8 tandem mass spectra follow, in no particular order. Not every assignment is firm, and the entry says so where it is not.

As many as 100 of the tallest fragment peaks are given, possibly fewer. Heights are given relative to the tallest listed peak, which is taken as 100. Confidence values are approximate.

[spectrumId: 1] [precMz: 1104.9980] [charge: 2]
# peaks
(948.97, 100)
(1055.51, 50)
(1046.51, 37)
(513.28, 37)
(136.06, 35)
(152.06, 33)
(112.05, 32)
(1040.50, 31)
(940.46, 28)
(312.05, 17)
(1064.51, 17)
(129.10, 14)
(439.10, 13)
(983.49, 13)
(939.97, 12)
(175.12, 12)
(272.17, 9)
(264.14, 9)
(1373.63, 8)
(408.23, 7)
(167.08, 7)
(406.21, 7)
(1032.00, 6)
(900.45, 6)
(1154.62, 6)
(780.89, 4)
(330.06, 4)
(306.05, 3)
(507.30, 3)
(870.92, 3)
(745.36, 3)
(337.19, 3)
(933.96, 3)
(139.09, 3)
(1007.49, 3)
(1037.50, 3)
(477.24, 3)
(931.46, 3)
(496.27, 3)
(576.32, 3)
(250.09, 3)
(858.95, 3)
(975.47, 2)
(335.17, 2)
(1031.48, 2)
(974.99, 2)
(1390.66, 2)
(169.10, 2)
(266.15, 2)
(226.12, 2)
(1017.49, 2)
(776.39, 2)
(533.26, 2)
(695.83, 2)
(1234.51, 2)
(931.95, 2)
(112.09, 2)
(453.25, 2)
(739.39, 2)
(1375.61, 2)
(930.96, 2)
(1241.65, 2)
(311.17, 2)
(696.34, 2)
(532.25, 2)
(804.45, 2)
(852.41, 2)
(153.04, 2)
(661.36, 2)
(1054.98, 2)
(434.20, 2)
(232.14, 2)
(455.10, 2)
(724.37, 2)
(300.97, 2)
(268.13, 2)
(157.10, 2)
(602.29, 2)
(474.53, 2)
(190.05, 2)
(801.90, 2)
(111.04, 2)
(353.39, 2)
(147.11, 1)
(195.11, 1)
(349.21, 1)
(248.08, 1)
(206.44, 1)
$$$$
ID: none found

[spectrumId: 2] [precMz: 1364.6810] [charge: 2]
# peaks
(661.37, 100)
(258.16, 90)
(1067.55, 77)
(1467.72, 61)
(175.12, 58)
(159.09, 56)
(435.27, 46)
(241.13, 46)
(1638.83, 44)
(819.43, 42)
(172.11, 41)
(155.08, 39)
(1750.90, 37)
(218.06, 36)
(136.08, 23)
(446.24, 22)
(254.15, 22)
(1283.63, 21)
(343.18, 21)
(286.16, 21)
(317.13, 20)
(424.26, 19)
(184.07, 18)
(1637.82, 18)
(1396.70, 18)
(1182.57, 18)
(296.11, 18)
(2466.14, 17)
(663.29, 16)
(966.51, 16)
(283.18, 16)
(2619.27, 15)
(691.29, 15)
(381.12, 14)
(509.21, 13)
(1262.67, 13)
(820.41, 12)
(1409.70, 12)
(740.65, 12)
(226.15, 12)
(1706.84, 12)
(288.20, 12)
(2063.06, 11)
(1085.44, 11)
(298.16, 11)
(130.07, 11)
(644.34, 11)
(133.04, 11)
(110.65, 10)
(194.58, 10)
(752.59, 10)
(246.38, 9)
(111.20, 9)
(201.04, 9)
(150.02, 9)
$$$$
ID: not identified

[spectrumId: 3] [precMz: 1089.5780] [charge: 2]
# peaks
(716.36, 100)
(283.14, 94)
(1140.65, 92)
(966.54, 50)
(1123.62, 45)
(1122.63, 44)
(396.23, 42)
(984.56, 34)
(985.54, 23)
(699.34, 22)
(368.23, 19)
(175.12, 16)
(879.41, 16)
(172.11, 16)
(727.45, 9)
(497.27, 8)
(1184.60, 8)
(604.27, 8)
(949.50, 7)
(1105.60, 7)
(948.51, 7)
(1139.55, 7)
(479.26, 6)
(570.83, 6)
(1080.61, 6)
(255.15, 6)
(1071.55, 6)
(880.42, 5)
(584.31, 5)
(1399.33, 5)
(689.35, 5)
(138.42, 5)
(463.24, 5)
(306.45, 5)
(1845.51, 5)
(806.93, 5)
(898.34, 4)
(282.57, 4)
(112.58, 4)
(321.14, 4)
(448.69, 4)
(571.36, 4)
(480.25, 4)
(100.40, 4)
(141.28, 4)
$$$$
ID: no peptide assigned

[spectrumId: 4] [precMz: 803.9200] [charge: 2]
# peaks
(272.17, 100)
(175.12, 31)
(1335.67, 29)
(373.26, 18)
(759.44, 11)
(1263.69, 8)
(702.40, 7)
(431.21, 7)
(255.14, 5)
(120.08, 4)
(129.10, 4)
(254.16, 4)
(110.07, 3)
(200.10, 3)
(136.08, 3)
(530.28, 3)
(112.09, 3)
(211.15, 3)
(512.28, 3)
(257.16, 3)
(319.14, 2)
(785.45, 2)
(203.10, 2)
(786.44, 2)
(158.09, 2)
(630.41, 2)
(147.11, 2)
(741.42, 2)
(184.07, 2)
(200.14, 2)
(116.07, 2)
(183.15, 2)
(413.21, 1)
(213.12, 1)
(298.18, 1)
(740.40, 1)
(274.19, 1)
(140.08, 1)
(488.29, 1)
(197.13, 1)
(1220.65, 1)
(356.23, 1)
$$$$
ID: FGNVTDVFLARDPR
P(correct): 0.65
Other possibilities: other - 0.35
Assigned peaks: Imm-R-NH3 (112.09), Imm-F (120.08), y1-NH3 (158.09), y1 (175.12), y2-H2O (254.16), y2-NH3 (255.14), y2 (272.17), b3 (319.14), b11 (1220.65), b12 (1335.67)

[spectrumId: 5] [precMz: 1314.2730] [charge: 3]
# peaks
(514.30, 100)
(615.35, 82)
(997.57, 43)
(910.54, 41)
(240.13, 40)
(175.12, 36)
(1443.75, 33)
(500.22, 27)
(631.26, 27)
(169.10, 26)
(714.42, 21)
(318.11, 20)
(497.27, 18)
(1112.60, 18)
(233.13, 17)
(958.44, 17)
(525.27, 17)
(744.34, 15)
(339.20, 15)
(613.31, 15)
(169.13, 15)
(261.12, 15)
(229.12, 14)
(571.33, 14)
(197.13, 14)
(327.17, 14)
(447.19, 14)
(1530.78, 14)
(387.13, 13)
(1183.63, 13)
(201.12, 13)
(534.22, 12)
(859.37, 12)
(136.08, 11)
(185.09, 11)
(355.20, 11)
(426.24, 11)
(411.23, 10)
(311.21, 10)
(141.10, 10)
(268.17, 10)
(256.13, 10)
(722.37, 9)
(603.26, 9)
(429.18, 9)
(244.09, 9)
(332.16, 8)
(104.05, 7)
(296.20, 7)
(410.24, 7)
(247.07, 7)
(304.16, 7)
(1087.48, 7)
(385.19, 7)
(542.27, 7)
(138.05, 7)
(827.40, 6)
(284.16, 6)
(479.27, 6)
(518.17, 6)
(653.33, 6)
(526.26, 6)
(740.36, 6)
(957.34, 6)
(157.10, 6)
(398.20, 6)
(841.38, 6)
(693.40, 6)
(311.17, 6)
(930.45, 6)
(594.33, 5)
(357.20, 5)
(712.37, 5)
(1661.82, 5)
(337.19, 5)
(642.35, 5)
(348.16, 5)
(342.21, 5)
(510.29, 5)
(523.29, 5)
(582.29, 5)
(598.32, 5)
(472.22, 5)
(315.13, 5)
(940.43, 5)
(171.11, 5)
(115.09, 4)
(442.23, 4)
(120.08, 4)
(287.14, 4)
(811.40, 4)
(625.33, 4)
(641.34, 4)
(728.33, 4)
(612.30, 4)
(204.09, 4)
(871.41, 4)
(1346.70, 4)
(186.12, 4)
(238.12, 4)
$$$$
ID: unidentified

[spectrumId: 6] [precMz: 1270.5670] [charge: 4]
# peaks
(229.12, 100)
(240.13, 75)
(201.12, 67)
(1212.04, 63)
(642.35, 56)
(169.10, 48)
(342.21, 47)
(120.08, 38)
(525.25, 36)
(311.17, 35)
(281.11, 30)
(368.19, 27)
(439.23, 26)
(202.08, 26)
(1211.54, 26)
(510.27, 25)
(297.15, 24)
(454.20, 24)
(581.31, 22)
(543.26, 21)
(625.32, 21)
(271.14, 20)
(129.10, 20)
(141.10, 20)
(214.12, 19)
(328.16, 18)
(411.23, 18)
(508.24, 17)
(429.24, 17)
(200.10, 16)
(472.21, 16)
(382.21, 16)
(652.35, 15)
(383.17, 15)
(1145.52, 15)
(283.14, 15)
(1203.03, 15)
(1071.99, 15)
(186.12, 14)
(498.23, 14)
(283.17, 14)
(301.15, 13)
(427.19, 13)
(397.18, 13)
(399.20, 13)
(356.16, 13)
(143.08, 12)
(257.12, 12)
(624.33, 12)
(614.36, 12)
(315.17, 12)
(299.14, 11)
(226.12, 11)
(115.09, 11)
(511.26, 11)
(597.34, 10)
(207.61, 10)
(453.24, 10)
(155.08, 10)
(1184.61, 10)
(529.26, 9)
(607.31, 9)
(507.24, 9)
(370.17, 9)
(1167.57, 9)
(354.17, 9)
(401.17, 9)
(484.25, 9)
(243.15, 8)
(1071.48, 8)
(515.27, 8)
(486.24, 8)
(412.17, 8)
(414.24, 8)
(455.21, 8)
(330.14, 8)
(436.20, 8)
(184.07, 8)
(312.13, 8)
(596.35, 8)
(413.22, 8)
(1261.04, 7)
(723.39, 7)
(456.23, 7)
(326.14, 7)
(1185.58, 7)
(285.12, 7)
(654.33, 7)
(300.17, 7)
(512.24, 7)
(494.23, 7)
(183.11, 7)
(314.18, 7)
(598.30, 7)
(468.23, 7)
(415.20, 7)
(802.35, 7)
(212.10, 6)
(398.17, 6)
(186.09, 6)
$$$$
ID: none found

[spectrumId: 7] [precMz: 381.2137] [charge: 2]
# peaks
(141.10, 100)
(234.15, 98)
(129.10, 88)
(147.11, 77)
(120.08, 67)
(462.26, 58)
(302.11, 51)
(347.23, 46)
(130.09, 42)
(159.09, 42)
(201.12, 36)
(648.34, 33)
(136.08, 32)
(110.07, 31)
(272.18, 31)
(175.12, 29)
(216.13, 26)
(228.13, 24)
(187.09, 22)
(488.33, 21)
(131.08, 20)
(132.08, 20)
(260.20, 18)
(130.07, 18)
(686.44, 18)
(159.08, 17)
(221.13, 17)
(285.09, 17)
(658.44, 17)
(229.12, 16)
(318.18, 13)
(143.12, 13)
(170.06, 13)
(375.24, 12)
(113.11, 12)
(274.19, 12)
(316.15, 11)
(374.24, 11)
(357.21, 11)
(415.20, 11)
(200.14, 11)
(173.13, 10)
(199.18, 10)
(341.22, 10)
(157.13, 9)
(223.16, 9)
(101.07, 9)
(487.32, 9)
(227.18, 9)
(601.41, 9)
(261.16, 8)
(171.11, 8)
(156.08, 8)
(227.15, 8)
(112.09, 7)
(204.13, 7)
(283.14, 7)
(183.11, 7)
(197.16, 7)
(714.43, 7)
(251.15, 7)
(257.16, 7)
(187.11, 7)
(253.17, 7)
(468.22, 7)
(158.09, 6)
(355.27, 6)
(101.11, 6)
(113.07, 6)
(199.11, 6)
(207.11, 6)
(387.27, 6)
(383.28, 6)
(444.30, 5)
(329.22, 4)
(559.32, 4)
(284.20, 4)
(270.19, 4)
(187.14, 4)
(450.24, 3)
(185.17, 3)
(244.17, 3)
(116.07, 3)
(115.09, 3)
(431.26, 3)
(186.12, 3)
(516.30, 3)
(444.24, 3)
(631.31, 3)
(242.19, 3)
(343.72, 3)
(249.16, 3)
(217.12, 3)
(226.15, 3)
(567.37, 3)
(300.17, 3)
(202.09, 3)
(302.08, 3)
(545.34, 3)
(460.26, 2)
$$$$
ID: DASINIK picked at isotope +1
P(correct): 0.30
Other possibilities: KTVDGNK - 0.25; other - 0.45
More than one peptide fits the precursor and some of the fragments.
Assigned peaks, taking the likeliest candidate: Imm-K (101.11), y1-H2O (129.10), y1-NH3 (130.09), y1 (147.11), a2 (159.08), y2-H2O (242.19), y4^2+ (244.17), y2 (260.20), y3-NH3 (357.21), y3 (374.24), y4 (487.32)

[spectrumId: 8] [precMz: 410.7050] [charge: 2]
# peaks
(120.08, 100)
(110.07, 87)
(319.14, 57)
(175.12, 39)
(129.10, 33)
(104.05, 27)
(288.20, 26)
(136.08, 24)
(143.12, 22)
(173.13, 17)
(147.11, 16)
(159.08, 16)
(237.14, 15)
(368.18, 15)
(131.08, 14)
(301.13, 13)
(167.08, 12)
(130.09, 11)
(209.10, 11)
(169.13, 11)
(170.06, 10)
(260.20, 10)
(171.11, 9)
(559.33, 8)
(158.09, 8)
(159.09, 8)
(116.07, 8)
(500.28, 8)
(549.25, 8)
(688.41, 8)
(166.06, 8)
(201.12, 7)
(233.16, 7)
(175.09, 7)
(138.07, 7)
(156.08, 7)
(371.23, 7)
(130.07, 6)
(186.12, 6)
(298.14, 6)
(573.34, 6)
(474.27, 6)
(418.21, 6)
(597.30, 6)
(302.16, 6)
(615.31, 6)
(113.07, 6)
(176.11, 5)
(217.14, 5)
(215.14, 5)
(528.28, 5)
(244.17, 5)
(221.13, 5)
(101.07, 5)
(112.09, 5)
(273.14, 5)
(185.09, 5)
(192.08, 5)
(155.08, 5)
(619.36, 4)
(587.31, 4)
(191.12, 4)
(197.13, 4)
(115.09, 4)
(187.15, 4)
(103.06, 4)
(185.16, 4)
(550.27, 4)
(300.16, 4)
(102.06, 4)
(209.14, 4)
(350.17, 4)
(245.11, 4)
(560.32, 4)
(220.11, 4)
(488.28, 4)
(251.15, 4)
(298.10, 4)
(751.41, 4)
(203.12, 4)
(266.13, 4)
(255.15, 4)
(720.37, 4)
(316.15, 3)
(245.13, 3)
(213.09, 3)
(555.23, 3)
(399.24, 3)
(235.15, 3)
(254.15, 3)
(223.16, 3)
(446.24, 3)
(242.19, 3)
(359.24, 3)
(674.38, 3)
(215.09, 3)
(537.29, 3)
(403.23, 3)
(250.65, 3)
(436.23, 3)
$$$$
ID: TAVSDAEK
P(correct): 0.30
Other possibilities: other - 0.70
Assigned peaks: Imm-E (102.06), y1-H2O (129.10), y1-NH3 (130.09), y1 (147.11), b2-H2O (155.08), a3 (244.17), b3-H2O (254.15), y5-H2O^2+ (266.13), y6-NH3^2+ (316.15), y5 (549.25)

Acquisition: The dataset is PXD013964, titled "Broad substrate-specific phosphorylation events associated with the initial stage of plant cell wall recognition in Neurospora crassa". Sample source (organism): Neurospora crassa. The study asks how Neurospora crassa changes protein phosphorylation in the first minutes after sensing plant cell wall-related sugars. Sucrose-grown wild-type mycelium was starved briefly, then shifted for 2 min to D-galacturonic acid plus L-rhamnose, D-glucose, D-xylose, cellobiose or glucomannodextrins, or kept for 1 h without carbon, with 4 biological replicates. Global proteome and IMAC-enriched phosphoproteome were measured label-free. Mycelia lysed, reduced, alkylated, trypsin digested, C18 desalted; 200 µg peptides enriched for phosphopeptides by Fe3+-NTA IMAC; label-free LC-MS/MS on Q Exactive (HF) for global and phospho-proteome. Digestion of the proteins employed trypsin.